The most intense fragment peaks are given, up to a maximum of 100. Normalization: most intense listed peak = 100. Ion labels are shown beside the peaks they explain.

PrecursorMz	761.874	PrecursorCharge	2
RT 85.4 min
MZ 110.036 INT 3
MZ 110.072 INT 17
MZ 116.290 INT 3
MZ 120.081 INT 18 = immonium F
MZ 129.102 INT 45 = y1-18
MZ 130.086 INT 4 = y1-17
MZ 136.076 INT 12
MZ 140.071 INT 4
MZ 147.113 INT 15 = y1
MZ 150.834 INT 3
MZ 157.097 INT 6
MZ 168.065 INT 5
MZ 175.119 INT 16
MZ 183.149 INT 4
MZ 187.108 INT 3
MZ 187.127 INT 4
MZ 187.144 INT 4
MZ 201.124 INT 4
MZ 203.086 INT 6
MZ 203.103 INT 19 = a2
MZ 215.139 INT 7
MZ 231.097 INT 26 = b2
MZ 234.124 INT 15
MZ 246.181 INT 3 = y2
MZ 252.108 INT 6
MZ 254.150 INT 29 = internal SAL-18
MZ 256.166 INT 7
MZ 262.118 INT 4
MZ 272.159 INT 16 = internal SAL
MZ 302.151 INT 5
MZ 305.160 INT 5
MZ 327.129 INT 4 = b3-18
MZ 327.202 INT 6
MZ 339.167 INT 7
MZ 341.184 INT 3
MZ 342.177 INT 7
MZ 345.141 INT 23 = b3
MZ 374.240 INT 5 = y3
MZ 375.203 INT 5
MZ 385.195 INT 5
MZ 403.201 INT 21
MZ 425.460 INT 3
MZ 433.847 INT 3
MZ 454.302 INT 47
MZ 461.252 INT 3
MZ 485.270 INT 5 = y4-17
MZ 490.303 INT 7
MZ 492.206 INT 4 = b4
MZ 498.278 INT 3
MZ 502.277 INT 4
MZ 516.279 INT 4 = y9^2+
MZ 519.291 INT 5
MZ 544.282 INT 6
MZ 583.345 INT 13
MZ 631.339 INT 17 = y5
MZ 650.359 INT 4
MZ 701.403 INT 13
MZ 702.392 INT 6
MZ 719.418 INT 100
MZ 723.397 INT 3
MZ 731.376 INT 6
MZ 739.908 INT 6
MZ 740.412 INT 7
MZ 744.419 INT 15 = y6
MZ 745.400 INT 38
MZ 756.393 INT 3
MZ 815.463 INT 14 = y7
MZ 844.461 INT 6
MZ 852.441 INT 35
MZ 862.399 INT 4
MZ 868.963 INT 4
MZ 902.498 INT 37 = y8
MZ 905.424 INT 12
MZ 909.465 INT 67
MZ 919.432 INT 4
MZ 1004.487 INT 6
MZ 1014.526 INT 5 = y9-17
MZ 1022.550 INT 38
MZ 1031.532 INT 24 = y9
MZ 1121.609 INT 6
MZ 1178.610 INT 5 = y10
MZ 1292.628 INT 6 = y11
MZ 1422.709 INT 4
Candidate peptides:
* TENFESALEQQVK (high, 99%)
Modifications: none | Intensity explained: 34% | Cleavages seen: 10 of 12 | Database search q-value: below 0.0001 | Residues whose order the peaks leave open: T1-E2, E9-Q10

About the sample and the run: The sample was obtained from Nematostella vectensis. Digestion was done with trypsin. How were the spectra acquired? On Q Exactive, using HCD.